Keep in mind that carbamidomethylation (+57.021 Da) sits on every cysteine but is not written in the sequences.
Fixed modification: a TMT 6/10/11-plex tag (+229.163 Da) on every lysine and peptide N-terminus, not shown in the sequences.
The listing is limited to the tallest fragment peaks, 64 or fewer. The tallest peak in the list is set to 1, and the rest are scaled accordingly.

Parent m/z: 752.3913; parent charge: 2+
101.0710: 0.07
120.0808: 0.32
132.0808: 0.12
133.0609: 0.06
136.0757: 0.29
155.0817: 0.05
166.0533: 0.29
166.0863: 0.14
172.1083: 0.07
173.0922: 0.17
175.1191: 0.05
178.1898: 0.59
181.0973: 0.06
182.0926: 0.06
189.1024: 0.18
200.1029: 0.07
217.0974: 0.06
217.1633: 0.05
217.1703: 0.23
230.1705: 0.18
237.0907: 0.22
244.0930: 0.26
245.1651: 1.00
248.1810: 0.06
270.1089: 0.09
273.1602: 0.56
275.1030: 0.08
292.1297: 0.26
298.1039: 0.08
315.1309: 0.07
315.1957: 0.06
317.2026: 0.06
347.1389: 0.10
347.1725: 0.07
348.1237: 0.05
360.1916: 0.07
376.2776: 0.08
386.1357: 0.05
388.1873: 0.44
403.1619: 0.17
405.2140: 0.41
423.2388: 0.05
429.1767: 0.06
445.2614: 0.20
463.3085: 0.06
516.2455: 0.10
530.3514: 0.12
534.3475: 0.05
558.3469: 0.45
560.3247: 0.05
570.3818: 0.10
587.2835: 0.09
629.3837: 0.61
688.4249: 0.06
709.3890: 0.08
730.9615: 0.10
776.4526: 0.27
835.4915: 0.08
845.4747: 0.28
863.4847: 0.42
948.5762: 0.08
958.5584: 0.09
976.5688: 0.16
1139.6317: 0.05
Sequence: SAGLAFSLYQAM(ox)
Assignment confidence: 99%
Modified residues: oxidation on M12
Molecular formula: C65[13C]4H107N14[15N]O20S
Theoretical neutral mass: 1502.7642 Da
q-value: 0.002
From protein: Serpin H1 (SERPINH1, P50454)
Residues: 47-58
Termini: one end was not made by the enzyme
Order not shown by the fragments: A2-G3
What each peak is: 166.0533 [y1], 237.0907 [y2], 317.2026 [b1], 445.2614 [b3], 558.3469 [b4], 629.3837 [b5], 776.4526 [b6], 863.4847 [b7], 976.5688 [b8], 1139.6317 [b9], 173.0922 [y2-64], 347.1389 [y3-18], 348.1237 [y3-17], 845.4747 [b7-18], 958.5584 [b8-18], 530.3514 [a4], 835.4915 [a7], 948.5762 [a8], 405.2140 [int(LYQ)], 101.0710 [Imm-Q], 120.0808 [Imm-F], 136.0757 [Imm-Y], 230.1705 [tag ion]

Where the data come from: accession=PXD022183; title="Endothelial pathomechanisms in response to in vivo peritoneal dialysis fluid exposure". The material is from Homo sapiens. Digestion: trypsin. Instrument: Q Exactive; fragmentation: HCD.